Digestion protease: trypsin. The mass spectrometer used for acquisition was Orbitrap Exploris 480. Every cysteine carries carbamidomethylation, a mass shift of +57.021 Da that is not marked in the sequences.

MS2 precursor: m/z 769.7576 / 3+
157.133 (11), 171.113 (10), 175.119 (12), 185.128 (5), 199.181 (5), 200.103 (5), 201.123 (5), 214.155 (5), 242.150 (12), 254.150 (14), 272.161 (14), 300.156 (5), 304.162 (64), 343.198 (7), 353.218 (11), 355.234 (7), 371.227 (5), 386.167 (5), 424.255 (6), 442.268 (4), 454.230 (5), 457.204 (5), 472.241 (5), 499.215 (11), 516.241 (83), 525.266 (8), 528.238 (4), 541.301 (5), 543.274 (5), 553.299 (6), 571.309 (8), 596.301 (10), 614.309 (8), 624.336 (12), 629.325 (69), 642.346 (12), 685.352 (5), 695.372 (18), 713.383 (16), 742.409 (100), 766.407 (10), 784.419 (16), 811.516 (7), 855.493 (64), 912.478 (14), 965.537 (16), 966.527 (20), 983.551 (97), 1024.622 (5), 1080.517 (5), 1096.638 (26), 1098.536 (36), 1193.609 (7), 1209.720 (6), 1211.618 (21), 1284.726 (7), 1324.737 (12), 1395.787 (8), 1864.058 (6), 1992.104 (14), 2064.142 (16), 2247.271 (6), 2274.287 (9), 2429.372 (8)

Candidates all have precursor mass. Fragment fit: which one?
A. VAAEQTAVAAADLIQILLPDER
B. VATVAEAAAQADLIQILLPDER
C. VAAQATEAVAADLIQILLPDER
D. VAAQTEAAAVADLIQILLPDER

Candidate B. Ion types: b and y; matched: 16 for A, 22 for B, 16 for C and 16 for D.

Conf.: very high, 99%
Explained peaks: b2 171.113, y1 175.119, int(AQ) 200.103, int(TV) 201.123, int(IQ-CO) 214.155, int(IQ) 242.150, b3-H2O 254.150, b3 272.161, int(VAE) 300.156, y2 304.162, int(ATVA) 343.198, b4-H2O 353.218, int(LIQ) 355.234, b4 371.227, int(AQAD) 386.167, b5-H2O 424.255, b5 442.268, y4-NH3 499.215, y4 516.241, b6-H2O 553.299, b6 571.309, b7-H2O 624.336, y5 629.325, b7 642.346, b8-H2O 695.372, b8 713.383, y6 742.409, b9-H2O 766.407, b9 784.419, y7 855.493, b10 912.478, y8-H2O 965.537, y8-NH3 966.527, y8 983.551, y9 1096.638, b12 1098.536, b13-H2O 1193.609, y10 1209.720, b13 1211.618, y11 1324.737, y12 1395.787